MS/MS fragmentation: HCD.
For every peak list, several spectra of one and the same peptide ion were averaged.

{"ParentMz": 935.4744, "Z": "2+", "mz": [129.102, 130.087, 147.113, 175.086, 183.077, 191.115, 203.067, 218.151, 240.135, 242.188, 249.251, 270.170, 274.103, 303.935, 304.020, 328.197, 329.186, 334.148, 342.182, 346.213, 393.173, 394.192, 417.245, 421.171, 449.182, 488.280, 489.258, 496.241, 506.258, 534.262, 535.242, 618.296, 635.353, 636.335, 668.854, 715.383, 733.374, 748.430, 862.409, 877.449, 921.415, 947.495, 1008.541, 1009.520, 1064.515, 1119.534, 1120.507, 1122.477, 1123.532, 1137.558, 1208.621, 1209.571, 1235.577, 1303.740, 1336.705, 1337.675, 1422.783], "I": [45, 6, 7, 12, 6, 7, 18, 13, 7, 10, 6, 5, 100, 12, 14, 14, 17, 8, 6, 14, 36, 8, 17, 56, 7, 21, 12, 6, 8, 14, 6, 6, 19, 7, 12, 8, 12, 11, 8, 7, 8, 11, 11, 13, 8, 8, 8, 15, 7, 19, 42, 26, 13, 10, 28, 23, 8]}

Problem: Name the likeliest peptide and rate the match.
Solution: SDAFIKAEMELFAAQAK - 0.99

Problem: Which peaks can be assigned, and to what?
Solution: y1-18 = 129.10 | y1-17 = 130.09 | y1 = 147.11 | b2 = 203.07 | y2 = 218.15 | int. IK = 242.19 | b3 = 274.10 | y3-18 = 328.20 | y3-17 = 329.19 | int. AAQA = 342.18 | y3 = 346.21 | a4 = 393.17 | y4 = 417.25 | b4 = 421.17 | y5 = 488.28 | y9-17^2 = 496.24 | a5 = 506.26 | b5 = 534.26 | b11^2 = 618.30 | y6 = 635.35 | y12^2 = 668.85 | b7-18 = 715.38 | b7 = 733.37 | y7 = 748.43 | b8 = 862.41 | y8 = 877.45 | y9 = 1008.54 | y10-18 = 1119.53 | y10-17 = 1120.51 | b10 = 1122.48 | y10 = 1137.56 | y11 = 1208.62 | b11 = 1235.58 | y12 = 1336.71

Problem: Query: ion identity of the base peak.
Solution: The identity of the m/z 274.103 peak is b3: the first 3 residues (SDA), charge 1+.

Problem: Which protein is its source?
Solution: NAD(P) transhydrogenase subunit alpha (pntA, P07001), residues 231 to 247.

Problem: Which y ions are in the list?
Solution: y1, y2, y3, y4, y5, y6, y7, y8, y9, y10, y11 and y12.

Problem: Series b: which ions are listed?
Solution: b2, b3, b4, b5, b7, b8, b10 and b11.